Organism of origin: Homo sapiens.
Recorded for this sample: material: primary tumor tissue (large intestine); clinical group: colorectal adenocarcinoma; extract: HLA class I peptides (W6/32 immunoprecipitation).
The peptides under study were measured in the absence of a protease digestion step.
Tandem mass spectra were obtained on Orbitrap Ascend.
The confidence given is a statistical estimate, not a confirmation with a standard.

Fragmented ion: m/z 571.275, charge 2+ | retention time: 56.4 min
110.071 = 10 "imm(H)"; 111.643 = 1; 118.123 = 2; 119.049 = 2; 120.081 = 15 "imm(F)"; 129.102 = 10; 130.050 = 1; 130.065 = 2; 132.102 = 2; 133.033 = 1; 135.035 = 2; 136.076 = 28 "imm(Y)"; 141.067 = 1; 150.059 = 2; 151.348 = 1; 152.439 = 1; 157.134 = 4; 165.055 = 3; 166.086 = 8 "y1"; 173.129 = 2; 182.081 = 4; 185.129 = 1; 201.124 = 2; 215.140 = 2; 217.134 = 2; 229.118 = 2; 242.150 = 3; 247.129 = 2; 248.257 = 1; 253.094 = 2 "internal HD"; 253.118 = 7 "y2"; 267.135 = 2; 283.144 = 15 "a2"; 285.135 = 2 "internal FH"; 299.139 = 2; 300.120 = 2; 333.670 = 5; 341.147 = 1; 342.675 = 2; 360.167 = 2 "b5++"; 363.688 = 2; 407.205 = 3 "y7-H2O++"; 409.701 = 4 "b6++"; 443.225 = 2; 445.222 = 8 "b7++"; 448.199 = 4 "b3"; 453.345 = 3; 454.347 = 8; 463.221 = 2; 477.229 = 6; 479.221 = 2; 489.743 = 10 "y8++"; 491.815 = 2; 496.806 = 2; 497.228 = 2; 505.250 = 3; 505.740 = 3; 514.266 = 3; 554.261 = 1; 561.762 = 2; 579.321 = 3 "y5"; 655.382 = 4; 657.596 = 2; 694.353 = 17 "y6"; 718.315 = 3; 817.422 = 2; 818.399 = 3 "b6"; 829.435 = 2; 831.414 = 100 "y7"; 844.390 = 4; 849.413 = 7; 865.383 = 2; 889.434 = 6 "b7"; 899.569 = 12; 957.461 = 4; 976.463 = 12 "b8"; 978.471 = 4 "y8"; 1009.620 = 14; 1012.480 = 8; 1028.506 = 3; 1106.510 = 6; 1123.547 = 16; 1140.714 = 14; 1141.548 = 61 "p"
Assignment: YFHDRVASF, near certain
Modifications: none | Explained intensity: 60% | Bond coverage: 8 of 8 | Measured neutral mass: 1140.535 Da | Stretches of unproven order: none